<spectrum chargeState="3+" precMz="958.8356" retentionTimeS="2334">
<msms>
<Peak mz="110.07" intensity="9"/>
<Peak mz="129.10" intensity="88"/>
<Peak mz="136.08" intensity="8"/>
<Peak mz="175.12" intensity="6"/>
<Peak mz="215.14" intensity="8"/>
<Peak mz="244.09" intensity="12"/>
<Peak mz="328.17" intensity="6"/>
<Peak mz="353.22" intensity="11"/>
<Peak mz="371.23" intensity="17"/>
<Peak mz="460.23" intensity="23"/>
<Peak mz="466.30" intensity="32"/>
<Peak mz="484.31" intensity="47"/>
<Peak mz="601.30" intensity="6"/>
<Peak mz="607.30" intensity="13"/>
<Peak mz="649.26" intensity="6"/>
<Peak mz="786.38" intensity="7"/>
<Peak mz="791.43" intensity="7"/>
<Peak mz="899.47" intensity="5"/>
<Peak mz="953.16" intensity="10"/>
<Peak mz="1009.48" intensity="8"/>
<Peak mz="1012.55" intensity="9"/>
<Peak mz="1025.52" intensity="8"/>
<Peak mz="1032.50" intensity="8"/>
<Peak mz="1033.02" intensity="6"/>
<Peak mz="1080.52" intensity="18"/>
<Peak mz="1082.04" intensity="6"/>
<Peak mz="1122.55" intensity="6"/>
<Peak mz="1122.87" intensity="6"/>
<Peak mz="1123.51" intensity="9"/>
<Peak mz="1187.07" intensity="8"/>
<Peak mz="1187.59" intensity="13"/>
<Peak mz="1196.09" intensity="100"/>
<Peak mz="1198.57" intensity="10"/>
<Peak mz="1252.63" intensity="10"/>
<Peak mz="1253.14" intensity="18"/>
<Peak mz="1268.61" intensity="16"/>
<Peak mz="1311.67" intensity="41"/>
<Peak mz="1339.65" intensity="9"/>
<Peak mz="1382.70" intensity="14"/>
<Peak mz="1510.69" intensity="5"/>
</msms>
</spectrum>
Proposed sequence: ELKIPMVINTDTHAPSDLITYEFAR, 0.90
Modified residues: none
Formula: C129H204N32O40S
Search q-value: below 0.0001
Source protein: Polymerase/histidinol phosphatase N-terminal domain-containing protein (MMP0129, Q6M0Y9)
Protein positions: 166-190
Taxon: Methanococcus maripaludis
Residues whose order the peaks leave open: E1-K3, P5-M6, I8-H13, P15-D17, T20-A24
Fragment annotation: {"175.12": "y1", "786.38": "y6", "899.47": "y7", "1012.55": "y8", "1311.67": "y11", "1382.70": "y12", "1032.50": "y18++", "1082.04": "y19++", "1196.09": "y21++", "1252.63": "y22++", "371.23": "b3", "484.31": "b4", "1187.07": "y21-H2O++", "1187.59": "y21-NH3++", "353.22": "b3-H2O", "466.30": "b4-H2O", "215.14": "a2", "953.16": "p-NH3+++", "328.17": "internal PMV", "110.07": "imm H", "136.08": "imm Y", "1253.14": "y22++ iso1"}

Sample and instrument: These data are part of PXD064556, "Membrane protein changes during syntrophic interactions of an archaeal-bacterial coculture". Species listed for the study: Nitratidesulfovibrio vulgaris str. Hildenborough and Methanococcus maripaludis S2. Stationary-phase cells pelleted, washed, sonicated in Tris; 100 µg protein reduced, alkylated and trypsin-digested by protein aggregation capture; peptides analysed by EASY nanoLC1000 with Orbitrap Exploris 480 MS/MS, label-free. Cleaved with trypsin. MS/MS on Orbitrap Exploris 480, fragmentation by HCD.